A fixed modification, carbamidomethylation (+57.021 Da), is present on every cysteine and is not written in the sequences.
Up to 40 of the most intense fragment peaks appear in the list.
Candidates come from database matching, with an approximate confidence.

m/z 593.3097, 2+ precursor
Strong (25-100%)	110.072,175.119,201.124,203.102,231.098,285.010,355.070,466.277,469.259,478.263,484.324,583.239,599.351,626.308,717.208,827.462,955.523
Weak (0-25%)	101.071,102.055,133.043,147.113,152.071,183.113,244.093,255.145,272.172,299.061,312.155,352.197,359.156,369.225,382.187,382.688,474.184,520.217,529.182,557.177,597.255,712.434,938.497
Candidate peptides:
  TEQDIDPVIR - 0.99
Modifications: none
Elemental formula: C50H84N14O19
Monoisotopic mass: 1184.6037 Da
Mass error: +1.0 ppm
Explained intensity: 48%
Protein: BMA-TTR-48 (bma-ttr-47, A0A0H5SPU8)
Taxon: Brugia malayi
Order not fixed by the main ion series: T1-E2, P7-I9
Matched peaks: [(484.324, "y4"), (955.523, "y8"), (175.119, "y1"), (827.462, "y7"), (203.102, "a2"), (478.263, "y8++"), (231.098, "b2"), (599.351, "y5"), (469.259, "y8-H2O++"), (101.071, "Imm-Q"), (712.434, "y6"), (474.184, "b4"), (312.155, "internal DPV"), (938.497, "y8-NH3"), (359.156, "b3"), (244.093, "internal QD"), (102.055, "Imm-E")]
Apparently also in the isolation window: GSCDHCPPPR [z=2] - y2 272.172, y3 369.225, y4 466.277, b5 557.177, y5 626.308, b6 717.208

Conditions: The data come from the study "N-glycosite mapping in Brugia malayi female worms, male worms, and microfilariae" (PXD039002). organism=Brugia malayi. Recorded for this sample: material: whole worms; time: adult male; treatment: PNGase F deglycosylation in 18O water; extract: total tryptic peptides (no enrichment). Proteins were cut into peptides with trypsin. Instrument: Q Exactive.